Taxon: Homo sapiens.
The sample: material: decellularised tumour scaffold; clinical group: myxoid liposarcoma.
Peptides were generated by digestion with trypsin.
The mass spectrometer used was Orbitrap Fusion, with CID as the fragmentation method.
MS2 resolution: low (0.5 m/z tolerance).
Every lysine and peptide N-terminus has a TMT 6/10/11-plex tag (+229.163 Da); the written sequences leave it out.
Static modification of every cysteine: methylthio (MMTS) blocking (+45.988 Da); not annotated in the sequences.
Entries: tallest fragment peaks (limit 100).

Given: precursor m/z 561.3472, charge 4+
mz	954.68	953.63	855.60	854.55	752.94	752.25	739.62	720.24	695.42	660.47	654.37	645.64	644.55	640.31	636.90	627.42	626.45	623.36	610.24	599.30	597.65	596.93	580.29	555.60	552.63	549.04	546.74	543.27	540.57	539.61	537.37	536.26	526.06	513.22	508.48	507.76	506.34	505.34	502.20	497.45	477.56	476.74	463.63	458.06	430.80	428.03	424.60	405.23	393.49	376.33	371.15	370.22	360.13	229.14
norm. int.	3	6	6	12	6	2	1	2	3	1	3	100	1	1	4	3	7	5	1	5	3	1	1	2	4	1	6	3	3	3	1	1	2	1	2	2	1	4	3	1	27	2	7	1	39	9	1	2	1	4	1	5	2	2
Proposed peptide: VLALLDVPDKSQEK (prob. 0.99)
Theoretical neutral mass: 2241.3553 Da; Share of listed intensity explained: 68%; Bonds covered: 5 of 13; From protein: Golgi-resident adenosine 3',5'-bisphosphate 3'-phosphatase (BPNT2, Q9NX62); Location: 273-286
Annotation:
y(1)+	376.33
y(2)+	505.34
y(7)++	645.64
y(7)+++	430.80
b(4)+	626.45
b(6)+	854.55
b(6)++	428.03
b(7)+	953.63
b(7)++	477.56
y(2)+ isotope	506.34
b(4)+ isotope	627.42
b(6)+ isotope	855.60
b(7)+ isotope	954.68